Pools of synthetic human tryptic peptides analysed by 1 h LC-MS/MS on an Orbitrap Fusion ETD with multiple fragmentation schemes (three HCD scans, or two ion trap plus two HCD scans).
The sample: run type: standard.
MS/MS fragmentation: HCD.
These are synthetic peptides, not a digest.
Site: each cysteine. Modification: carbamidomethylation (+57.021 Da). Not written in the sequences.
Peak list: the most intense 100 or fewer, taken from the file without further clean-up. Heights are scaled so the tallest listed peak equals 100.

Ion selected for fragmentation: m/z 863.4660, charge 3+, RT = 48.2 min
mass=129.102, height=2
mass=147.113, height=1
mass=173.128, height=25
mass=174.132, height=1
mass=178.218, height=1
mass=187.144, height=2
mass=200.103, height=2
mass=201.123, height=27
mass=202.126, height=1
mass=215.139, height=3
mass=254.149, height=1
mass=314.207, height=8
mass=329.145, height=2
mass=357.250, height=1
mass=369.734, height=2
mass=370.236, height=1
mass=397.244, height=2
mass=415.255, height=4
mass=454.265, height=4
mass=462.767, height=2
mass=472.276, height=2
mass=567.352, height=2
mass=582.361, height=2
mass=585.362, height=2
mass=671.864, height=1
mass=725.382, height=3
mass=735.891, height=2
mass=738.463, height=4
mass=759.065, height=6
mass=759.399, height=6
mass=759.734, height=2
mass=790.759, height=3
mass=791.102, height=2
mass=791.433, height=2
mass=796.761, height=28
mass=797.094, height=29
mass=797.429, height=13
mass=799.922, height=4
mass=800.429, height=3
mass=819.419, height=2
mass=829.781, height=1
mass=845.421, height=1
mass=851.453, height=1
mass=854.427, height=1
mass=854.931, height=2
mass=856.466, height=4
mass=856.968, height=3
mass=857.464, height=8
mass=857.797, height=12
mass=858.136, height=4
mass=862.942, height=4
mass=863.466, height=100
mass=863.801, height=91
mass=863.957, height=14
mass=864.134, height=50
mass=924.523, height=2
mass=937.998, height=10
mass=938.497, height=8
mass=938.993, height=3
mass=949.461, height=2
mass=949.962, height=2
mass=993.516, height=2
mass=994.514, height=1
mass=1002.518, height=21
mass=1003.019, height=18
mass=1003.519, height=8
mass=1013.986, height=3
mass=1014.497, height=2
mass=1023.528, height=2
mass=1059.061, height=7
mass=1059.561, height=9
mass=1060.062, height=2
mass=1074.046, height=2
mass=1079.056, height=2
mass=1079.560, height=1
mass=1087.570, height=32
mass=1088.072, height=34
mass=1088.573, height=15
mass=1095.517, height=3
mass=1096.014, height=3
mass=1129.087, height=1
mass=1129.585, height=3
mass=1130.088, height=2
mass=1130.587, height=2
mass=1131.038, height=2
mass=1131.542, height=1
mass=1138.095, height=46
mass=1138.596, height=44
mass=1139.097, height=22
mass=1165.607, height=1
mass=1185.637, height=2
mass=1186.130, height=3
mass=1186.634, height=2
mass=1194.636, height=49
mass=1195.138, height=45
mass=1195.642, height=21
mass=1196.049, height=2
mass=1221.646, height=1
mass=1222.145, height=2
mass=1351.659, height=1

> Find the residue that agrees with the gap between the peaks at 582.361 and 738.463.
Between the peaks lies a gap of 156.102, matching arginine (R), for which the residue mass is 156.101.

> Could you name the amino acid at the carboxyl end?
Lysine [K].

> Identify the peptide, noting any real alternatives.
TVLTGIEYLQQRFDADRPPQLK, 99%

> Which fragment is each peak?
precursor 3+ = 863.47, precursor 3+ isotope = 863.80, precursor 3+ 2nd isotope = 864.13, y20 2+ = 1194.64, y19 2+ = 1138.10, y20 2+ isotope = 1195.14, y19 2+ isotope = 1138.60, y18 2+ isotope = 1088.07, y18 2+ = 1087.57, y20 3+ isotope = 797.09, y20 3+ = 796.76, b2 = 201.12, a2 = 173.13, y19 2+ 2nd isotope = 1139.10, y16 2+ = 1002.52, y20 2+ 2nd isotope = 1195.64, y16 2+ isotope = 1003.02, y18 2+ 2nd isotope = 1088.57, y20 3+ 2nd isotope = 797.43, precursor-H2O 3+ isotope = 857.80, y15 2+ = 938.00, y17 2+ isotope = 1059.56, y15 2+ isotope = 938.50, b3 = 314.21, y16 2+ 2nd isotope = 1003.52, precursor-H2O 3+ = 857.46, y17 2+ = 1059.06, y19 3+ isotope = 759.40, y19 3+ = 759.07, b4 = 415.26, precursor-H2O 3+ 2nd isotope = 858.14, y14 2+ = 856.47, y13 2+ = 799.92, b5-H2O = 454.27, y6 = 738.46, y13 2+ isotope = 800.43, y14 2+ isotope = 856.97, y20-H2O 2+ isotope = 1186.13, y19-NH3 2+ = 1129.59, int(LT) = 215.14, y15 2+ 2nd isotope = 938.99, y20-H2O 2+ = 1185.64, y6 2+ = 369.73, y17 2+ 2nd isotope = 1060.06, y20-H2O 2+ 2nd isotope = 1186.63, y19 3+ 2nd isotope = 759.73, y8 = 924.52, b5 = 472.28, b6-H2O = 567.35, y16-H2O 2+ = 993.52, int(LT-CO) = 187.14, y18-NH3 2+ = 1079.06, y12 2+ = 735.89, y1-H2O = 129.10, y8 2+ = 462.77, y5 = 582.36, b6 = 585.36, y19-NH3 2+ 2nd isotope = 1130.59, b4-H2O = 397.24, y19-NH3 2+ isotope = 1130.09, b21 2+ isotope = 1222.15, y21 3+ = 829.78, y18-NH3 2+ isotope = 1079.56, y19-H2O 2+ = 1129.09, b21 2+ = 1221.65, b2 isotope = 202.13, y11 2+ = 671.86, y1 = 147.11, y6 2+ isotope = 370.24, a2 isotope = 174.13